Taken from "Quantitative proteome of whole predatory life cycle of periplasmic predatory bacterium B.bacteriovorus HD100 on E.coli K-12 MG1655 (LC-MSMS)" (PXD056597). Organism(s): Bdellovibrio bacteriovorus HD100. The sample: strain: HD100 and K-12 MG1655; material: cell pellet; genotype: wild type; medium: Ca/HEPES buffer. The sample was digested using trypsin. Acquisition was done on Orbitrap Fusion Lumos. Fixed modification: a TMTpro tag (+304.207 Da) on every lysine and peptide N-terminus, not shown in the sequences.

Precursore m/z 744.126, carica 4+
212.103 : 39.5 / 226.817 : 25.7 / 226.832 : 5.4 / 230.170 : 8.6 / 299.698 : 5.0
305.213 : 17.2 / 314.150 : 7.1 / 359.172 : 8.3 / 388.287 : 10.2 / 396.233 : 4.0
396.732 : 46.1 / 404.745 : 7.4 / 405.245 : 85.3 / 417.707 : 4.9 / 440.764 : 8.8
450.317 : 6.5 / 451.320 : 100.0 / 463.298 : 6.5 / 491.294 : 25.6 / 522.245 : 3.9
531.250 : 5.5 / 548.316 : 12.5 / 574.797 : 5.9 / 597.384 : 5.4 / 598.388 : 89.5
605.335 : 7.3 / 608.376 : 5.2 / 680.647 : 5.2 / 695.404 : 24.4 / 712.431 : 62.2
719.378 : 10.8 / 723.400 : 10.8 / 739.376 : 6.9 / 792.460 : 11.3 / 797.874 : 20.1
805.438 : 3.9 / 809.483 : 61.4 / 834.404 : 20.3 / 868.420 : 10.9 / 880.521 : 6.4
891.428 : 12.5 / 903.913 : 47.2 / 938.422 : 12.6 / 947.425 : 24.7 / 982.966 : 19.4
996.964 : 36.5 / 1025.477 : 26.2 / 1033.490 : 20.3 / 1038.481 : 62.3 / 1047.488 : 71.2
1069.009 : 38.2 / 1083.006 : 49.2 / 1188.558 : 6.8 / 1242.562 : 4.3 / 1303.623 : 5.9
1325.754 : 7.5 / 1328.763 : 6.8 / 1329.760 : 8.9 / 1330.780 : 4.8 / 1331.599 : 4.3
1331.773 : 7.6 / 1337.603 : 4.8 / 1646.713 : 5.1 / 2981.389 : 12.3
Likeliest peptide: WGGNDGSTEETRPDSVTAPNFK
ID confidence: firm
Mods: only the fixed ones; Formula: C116[13C]14H199N31[15N]4O44; Matched intensity: 76%; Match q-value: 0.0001; Source protein: Lipoprotein (Bd1248, Q6MNK3); Measured neutral mass: 2972.475 Da
Identified fragments: 451.320 y1, 598.388 y2, 299.698 y2^2+, 712.431 y3, 809.483 y4, 405.245 y4^2+, 880.521 y5, 440.764 y5^2+, 491.294 b1, 548.316 b2, 605.335 b3, 719.378 b4, 834.404 b5, 891.428 b6, 1337.603 b10, 797.874 b12^2+, 903.913 b14^2+, 947.425 b15^2+, 996.964 b16^2+, 1047.488 b17^2+, 1083.006 b18^2+, 1188.558 b20^2+, 695.404 y3-17, 792.460 y4-17, 396.732 y4-17^2+, 938.422 b15-18^2+, 1038.481 b17-18^2+, 463.298 a1, 212.103 int(PN), 359.172 int(PNF), 305.213 tag ion